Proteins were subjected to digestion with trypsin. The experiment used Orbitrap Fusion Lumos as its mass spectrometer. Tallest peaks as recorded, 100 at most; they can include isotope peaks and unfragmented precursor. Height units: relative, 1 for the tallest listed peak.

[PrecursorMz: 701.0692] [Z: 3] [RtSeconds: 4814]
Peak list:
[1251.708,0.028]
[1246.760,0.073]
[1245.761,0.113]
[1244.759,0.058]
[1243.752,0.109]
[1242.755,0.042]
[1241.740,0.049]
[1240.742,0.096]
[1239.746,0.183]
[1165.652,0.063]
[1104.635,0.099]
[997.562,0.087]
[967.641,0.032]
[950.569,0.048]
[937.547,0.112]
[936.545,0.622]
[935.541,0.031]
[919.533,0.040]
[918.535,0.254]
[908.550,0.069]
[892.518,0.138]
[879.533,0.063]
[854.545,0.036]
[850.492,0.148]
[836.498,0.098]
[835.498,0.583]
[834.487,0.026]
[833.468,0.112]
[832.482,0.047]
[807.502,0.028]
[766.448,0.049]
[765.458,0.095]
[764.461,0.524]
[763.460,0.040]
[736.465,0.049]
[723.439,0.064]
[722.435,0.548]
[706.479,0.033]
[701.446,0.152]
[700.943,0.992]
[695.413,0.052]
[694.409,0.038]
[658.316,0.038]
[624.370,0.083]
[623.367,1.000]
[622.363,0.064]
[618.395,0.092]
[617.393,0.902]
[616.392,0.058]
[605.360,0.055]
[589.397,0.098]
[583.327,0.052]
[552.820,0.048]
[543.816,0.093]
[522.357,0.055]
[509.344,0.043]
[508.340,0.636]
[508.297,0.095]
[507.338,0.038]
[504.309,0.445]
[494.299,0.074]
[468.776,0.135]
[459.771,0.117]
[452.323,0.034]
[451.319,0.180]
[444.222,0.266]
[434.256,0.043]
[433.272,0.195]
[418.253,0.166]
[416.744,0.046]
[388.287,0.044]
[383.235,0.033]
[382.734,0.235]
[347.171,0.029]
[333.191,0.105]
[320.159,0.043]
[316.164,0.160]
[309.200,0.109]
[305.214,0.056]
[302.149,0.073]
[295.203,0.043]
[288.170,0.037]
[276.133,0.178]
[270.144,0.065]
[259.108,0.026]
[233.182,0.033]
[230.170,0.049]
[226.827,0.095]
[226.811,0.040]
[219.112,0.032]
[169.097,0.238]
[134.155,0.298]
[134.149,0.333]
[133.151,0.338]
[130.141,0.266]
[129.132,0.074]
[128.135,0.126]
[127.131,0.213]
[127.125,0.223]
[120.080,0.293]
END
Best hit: (tmtpro)-QAIFATPAFQVDGK(tmtpro)
Match confidence: secure, 99%
Monoisotopic mass: 2100.1865 Da
Error: -0.3 ppm
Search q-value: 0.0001
Neutral mass: 2100.186 Da
Residues the ladder does not order: P7-A8
Peaks accounted for: [(120.080, "imm(F)"), (127.125, "tag reporter"), (127.131, "tag reporter"), (128.135, "tag reporter"), (129.132, "tag reporter"), (130.141, "tag reporter"), (133.151, "tag reporter"), (134.149, "tag reporter"), (134.155, "tag reporter"), (169.097, "internal PA"), (219.112, "internal FA"), (270.144, "internal ATP"), (276.133, "internal FQ"), (302.149, "internal FAT-H2O"), (305.214, "cleaved tag"), (316.164, "internal PAF"), (320.159, "internal FAT"), (347.171, "internal AFQ"), (416.744, "y5-H2O++"), (433.272, "b1"), (444.222, "internal PAFQ"), (451.319, "y1"), (452.323, "y1 M+1"), (504.309, "b2"), (508.340, "y2"), (509.344, "y2 M+1"), (583.327, "y8++"), (589.397, "a3"), (605.360, "y3-H2O"), (617.393, "b3"), (618.395, "b3 M+1"), (623.367, "y3"), (624.370, "y3 M+1"), (658.316, "internal PAFQVD"), (722.435, "y4"), (723.439, "y4 M+1"), (736.465, "a4"), (764.461, "b4"), (765.458, "b4 M+1"), (807.502, "a5"), (832.482, "y5-H2O"), (833.468, "y5-NH3"), (835.498, "b5"), (836.498, "b5 M+1"), (850.492, "y5"), (908.550, "a6"), (918.535, "b6-H2O"), (919.533, "b6-H2O M+1"), (936.545, "b6"), (937.547, "b6 M+1"), (997.562, "y6"), (1104.635, "b8"), (1165.652, "y8"), (1251.708, "b9")]